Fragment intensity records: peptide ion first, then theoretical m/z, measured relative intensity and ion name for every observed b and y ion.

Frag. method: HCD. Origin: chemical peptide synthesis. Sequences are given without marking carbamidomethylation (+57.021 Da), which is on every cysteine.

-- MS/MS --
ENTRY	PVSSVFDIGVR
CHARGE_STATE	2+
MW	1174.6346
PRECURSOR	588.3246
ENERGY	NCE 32
# m/z	Abund [%]	annotation
175.119	9	y(1)
197.128	32	b(2)
284.160	11	b(3)
331.209	4	y(3)
371.193	5	b(4)
444.293	25	y(4)
470.261	2	b(5)
559.320	7	y(5)
706.388	24	y(6)
732.356	1	b(7)
805.457	10	y(7)
892.489	16	y(8)
979.521	100	y(9)
1078.589	18	y(10)

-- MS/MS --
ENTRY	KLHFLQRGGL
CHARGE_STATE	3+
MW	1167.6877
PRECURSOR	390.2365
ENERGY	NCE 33
# m/z	Abund [%]	annotation
132.102	10	y(1)
189.123	2	y(2)
242.186	6	b(2)
246.145	1	y(3)
379.245	17	b(3)
402.246	18	y(4)
464.262	22	y(8)^2+
520.804	3	y(9)^2+
526.314	5	b(4)
530.305	100	y(5)
643.389	57	y(6)
790.457	45	y(7)
927.516	3	y(8)

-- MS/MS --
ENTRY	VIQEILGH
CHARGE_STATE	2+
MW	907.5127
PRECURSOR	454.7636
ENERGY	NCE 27
# m/z	Abund [%]	annotation
156.077	100	y(1)
213.098	13	y(2)
213.160	29	b(2)
326.182	13	y(3)
341.218	5	b(3)
348.687	6	y(6)^2+
405.229	6	y(7)^2+
439.266	7	y(4)
470.261	2	b(4)
568.309	16	y(5)
696.367	36	y(6)
809.452	7	y(7)

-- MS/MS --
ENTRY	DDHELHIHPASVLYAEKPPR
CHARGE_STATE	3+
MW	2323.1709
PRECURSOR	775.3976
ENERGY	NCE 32
# m/z	Abund [%]	annotation
175.119	15	y(1)
249.163	5	y(4)^2+
272.172	7	y(2)
349.203	6	y(6)^2+
368.120	30	b(3)
369.224	69	y(3)
374.156	3	b(6)^2+
430.735	13	y(7)^2+
487.277	7	y(8)^2+
497.163	51	b(4)
497.319	60	y(4)
499.228	37	b(8)^2+
536.811	3	y(9)^2+
547.754	10	b(9)^2+
580.327	6	y(10)^2+
583.273	36	b(10)^2+
610.247	38	b(5)
615.846	2	y(11)^2+
626.362	35	y(5)
626.789	34	b(11)^2+
664.372	48	y(12)^2+
676.323	21	b(12)^2+
697.399	68	y(6)
747.306	55	b(6)
789.444	5	y(14)^2+
814.397	9	b(14)^2+
849.915	6	b(15)^2+
857.973	13	y(15)^2+
860.462	100	y(7)
914.515	14	y(16)^2+
973.547	68	y(8)
979.036	10	y(17)^2+
997.449	47	b(8)
1072.615	17	y(9)
1159.647	42	y(10)
1230.684	18	y(11)
1252.571	2	b(11)
1327.737	71	y(12)
1351.639	2	b(12)

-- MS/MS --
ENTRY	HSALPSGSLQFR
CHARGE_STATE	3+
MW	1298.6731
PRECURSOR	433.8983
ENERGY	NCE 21
# m/z	Abund [%]	annotation
175.119	4	y(1)
225.098	4	b(2)
225.627	3	y(3)^2+
253.640	14	b(5)^2+
282.169	12	y(4)^2+
296.135	10	b(3)
297.156	5	b(6)^2+
322.187	19	y(2)
325.685	7	y(5)^2+
354.195	4	y(6)^2+
369.182	6	b(8)^2+
409.219	100	b(4)
446.238	24	y(8)^2+
450.246	72	y(3)
563.330	31	y(4)
593.304	12	b(6)
650.362	25	y(5)
707.383	33	y(6)
737.358	17	b(8)
794.416	22	y(7)
850.442	2	b(9)

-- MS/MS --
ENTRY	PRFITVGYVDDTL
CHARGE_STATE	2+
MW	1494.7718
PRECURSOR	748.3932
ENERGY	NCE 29
# m/z	Abund [%]	annotation
132.102	20	y(1)
233.150	61	y(2)
254.161	13	b(2)
348.177	7	y(3)
386.229	10	b(7)^2+
401.230	7	b(3)
463.203	8	y(4)
467.761	21	b(8)^2+
514.314	33	b(4)
517.295	12	b(9)^2+
562.272	9	y(5)
574.809	21	b(10)^2+
615.361	26	b(5)
632.322	62	b(11)^2+
682.846	39	b(12)^2+
714.430	73	b(6)
771.451	54	b(7)
782.357	3	y(7)
881.425	5	y(8)
934.515	100	b(8)
1033.583	78	b(9)
1148.610	44	b(10)
1263.637	61	b(11)
1364.684	12	b(12)

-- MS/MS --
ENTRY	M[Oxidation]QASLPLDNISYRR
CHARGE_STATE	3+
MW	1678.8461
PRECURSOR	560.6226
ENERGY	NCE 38
# m/z	Abund [%]	annotation
175.119	23	y(1)
276.101	14	b(2)
331.220	1	y(2)
347.138	8	b(3)
347.703	1	y(5)^2+
404.725	69	y(6)^2+
434.170	1	b(4)
462.238	8	y(7)^2+
494.283	2	y(3)
518.780	8	y(8)^2+
567.307	100	y(9)^2+
581.315	7	y(4)
623.849	12	y(10)^2+
667.365	34	y(11)^2+
702.883	36	y(12)^2+
757.391	1	b(7)
766.913	4	y(13)^2+
808.442	6	y(6)
923.469	3	y(7)
1036.553	2	y(8)
1133.606	5	y(9)

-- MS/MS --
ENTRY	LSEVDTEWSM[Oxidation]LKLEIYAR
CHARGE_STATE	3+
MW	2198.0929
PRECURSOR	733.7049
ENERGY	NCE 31
# m/z	Abund [%]	annotation
175.119	21	y(1)
201.123	70	b(2)
246.156	9	y(2)
330.166	39	b(3)
409.219	24	y(3)
429.234	4	b(4)
446.766	4	y(7)^2+
503.308	3	y(8)^2+
522.303	31	y(4)
544.261	2	b(5)
576.826	9	y(9)^2+
620.342	34	y(10)^2+
651.346	42	y(5)
713.382	65	y(11)^2+
764.430	60	y(6)
777.903	35	y(12)^2+
828.427	56	y(13)^2+
885.940	100	y(14)^2+
892.525	43	y(7)
935.474	65	y(15)^2+
999.996	36	y(16)^2+
1005.609	24	y(8)
1012.998	4	b(17)^2+
1043.512	51	y(17)^2+
1152.645	8	y(9)
1239.677	21	y(10)
1425.756	4	y(11)

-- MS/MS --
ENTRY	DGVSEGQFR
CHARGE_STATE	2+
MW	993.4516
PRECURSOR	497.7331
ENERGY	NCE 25
# m/z	Abund [%]	annotation
173.056	7	b(2)
175.119	2	y(1)
272.124	20	b(3)
322.187	3	y(2)
359.156	5	b(4)
362.175	4	y(6)^2+
411.709	5	y(7)^2+
450.246	2	y(3)
507.267	24	y(4)
636.310	18	y(5)
723.342	100	y(6)
822.410	2	y(7)

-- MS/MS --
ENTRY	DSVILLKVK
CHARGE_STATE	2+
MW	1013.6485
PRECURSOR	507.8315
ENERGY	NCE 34
# m/z	Abund [%]	annotation
147.113	16	y(1)
203.066	32	b(2)
246.181	15	y(2)
302.135	33	b(3)
357.268	8	y(6)^2+
374.276	26	y(3)
406.802	10	y(7)^2+
415.219	18	b(4)
450.318	6	y(8)^2+
487.360	43	y(4)
528.303	6	b(5)
600.444	95	y(5)
641.387	2	b(6)
713.528	100	y(6)
812.597	18	y(7)
868.550	3	b(8)

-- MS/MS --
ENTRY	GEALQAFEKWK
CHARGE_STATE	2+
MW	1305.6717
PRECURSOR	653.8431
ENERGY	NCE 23
# m/z	Abund [%]	annotation
147.113	58	y(1)
187.071	48	b(2)
258.108	100	b(3)
333.192	45	y(2)
371.193	21	b(4)
461.287	22	y(3)
499.251	12	b(5)
525.293	42	y(8)^2+
560.811	50	y(9)^2+
737.398	41	y(5)
808.435	73	y(6)
846.399	19	b(8)
936.494	44	y(7)
1160.573	18	b(10)